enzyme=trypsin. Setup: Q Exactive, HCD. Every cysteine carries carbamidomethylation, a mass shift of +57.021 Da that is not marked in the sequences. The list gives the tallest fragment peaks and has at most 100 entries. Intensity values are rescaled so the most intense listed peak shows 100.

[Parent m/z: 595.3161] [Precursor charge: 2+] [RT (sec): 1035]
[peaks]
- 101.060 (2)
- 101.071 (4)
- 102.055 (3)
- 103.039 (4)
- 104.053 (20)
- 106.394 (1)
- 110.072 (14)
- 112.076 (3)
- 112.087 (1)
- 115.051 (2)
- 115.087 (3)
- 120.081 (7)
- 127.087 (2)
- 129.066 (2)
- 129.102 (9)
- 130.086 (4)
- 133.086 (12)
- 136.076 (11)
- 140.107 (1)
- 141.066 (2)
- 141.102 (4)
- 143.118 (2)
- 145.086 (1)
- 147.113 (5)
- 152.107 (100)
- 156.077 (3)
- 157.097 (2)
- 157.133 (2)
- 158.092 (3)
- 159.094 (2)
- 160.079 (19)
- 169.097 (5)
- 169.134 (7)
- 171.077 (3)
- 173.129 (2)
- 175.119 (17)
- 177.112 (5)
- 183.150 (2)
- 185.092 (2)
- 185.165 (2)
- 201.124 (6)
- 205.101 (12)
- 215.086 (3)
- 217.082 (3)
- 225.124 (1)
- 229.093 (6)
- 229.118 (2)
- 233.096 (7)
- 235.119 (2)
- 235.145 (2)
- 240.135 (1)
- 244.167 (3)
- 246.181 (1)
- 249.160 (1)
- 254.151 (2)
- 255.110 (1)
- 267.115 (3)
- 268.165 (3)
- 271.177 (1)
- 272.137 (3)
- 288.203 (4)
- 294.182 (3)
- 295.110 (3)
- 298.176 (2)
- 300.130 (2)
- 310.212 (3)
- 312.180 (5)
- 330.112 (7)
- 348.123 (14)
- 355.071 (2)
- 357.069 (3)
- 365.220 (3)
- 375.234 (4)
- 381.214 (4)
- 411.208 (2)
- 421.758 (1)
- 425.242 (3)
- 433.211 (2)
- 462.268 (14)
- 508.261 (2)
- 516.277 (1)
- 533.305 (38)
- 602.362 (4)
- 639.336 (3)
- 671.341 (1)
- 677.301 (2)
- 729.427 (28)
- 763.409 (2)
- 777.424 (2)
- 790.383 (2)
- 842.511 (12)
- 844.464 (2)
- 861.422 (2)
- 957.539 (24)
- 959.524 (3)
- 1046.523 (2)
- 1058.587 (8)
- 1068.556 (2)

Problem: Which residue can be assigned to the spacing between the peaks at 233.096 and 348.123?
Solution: Observed difference: 115.027. Matching residue: aspartate (D). Residue mass: 115.027.

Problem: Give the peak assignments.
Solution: 175.119 y1+ +R, 288.203 y2+ +L, 375.234 y3+ +S, 462.268 y4+ +S, 533.305 y5+ +A, 729.427 y6+ +K[Crotonyl], 365.220 y6++, 842.511 y7+ +L, 421.758 y7++, 957.539 y8+ +D, 1058.587 y9+ +T, 233.096 b2+ +MT, 348.123 b3+ +D, 508.261 b9++, 158.092 y1-NH3+, 271.177 y2-NH3+, 516.277 y5-NH3+, 215.086 b2-H2O+, 330.112 b3-H2O+, 205.101 a2+, 425.242 DLK[Crotonyl] internal, 104.053 immonium M, 112.087 immonium R-NH3

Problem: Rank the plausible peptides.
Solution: MTDLK[Crotonyl]ASSLR
Match confidence: high

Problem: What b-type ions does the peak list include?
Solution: b2, b3 and b9.